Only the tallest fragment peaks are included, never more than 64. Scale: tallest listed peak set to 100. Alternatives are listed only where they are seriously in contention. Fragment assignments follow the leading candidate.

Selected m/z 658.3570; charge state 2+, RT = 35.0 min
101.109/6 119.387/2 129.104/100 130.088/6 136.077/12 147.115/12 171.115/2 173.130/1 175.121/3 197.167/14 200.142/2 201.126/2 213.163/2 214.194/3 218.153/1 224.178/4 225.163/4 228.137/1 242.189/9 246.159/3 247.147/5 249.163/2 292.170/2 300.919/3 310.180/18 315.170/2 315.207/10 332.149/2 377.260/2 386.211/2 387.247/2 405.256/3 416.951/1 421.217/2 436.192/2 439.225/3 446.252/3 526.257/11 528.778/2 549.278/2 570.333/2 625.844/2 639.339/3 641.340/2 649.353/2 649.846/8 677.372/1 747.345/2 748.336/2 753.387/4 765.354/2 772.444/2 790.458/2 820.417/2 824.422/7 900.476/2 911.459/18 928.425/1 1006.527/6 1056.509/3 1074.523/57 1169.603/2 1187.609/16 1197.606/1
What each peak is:
147.115: y1 +K
310.180: y2 +Y
439.225: y3 +E
526.257: y4 +S
639.339: y5 +I
753.387: y6 +N
824.422: y7 +A
911.459: y8 +S
1074.523: y9 +Y
1187.609: y10 +I
242.189: b2 +KI
405.256: b3 +Y
677.372: b6 +SAN
790.458: b7 +I
1006.527: b9 +SE
1169.603: b10 +Y
129.104: y1-H2O
130.088: y1-NH3
292.170: y2-H2O
421.217: y3-H2O
1056.509: y9-H2O
224.178: b2-H2O
225.163: b2-NH3
387.247: b3-H2O
772.444: b7-H2O
101.109: a1
214.194: a2
377.260: a3
649.353: precursor-H2O++
649.846: precursor-NH3++
173.130: internal IS-CO
200.142: internal NI-CO
201.126: internal IS
228.137: internal NI
315.170: internal NIS
386.211: internal SANI
436.192: internal YSAN
136.077: imm(Y)
Plausible peptides: {"KIYSANISEYK": "99%"}
Mods: none
Molecular formula: C60H94N14O19
Calculated monoisotopic mass: 1314.6820 Da
Bonds covered: 10 of 10
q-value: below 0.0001
Protein: DUF5590 domain-containing protein (C122C_0541, A0A9Q3SZV0)

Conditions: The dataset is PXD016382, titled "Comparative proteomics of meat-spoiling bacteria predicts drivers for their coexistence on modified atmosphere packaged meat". For digestion, trypsin was used. The spectra come from Q Exactive HF-X, and fragmentation was by HCD.